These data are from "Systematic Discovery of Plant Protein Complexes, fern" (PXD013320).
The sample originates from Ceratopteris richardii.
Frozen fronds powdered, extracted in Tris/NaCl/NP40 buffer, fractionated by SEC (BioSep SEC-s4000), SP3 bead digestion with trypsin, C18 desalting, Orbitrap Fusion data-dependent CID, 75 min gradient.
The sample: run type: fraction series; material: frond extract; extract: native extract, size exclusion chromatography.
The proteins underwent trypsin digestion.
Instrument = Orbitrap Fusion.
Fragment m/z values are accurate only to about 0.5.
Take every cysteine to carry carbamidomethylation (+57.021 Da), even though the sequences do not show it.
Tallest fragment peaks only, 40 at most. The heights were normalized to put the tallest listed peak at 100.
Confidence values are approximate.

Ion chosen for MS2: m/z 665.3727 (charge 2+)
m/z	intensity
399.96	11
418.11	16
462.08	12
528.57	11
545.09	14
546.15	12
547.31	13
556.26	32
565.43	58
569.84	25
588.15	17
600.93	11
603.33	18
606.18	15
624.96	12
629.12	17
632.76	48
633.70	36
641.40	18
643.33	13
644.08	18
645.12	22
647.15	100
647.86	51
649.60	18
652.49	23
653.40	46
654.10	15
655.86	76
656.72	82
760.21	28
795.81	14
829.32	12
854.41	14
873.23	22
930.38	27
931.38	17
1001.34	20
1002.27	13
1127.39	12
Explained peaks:
b4 399.96
y4 418.11
y5 546.15
y11-H2O²⁺ 556.26
y11²⁺ 565.43
y6 645.12
y7 760.21
y8 873.23
y9 930.38
y9+i 931.38
y10 1001.34
y10+i 1002.27
Sequences that fit:
- VTQAGLDVQTIGK [firm]
Mods: none; Error: +0.7 ppm; Share of listed intensity explained: 27%; Source protein: AIG1-type G domain-containing protein (KP509_01G052900, A0A8T2VGX8); Residues: 1212-1224; Order taken from the database: V1-T2, T10-K13